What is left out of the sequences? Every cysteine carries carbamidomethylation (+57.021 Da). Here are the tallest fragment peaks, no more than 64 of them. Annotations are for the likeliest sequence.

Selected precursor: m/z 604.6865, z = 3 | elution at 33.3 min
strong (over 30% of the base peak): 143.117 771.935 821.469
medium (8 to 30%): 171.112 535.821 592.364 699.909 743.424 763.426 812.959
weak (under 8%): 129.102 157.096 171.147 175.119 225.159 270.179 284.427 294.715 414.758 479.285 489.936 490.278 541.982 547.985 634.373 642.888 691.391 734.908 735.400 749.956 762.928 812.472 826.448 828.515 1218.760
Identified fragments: 175.119: y1 | 828.515: y7 | 414.758: y7++ | 479.285: y8++ | 535.821: y9++ | 592.364: y10++ | 642.888: y11++ | 699.909: y12++ | 743.424: y13++ | 771.935: y14++ | 821.469: y15++ | 547.985: y15+++ | 171.112: b2 | 270.179: b3 | 634.373: y11-NH3++ | 691.391: y12-NH3++ | 734.908: y13-NH3++ | 762.928: y14-H2O++ | 763.426: y14-NH3++ | 812.959: y15-NH3++ | 143.117: a2 | 129.102: internal-VG-CO | 157.096: internal-VG
ID: AVVGSNTIIEVNGKRVR
Chance of being right: 99%
Molecular formula: C77H138N26O24; Mass error: -0.0 ppm; Cleavages seen: 10 of 16; Protein: Septin-7 (SEPTIN7, Q16181); Residues: 247-263; Observed mass: 1811.038 Da; Residues whose order the peaks leave open: A1-V2, V11-V16

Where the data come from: Sample source (organism): Homo sapiens. Spectra were acquired by HCD fragmentation.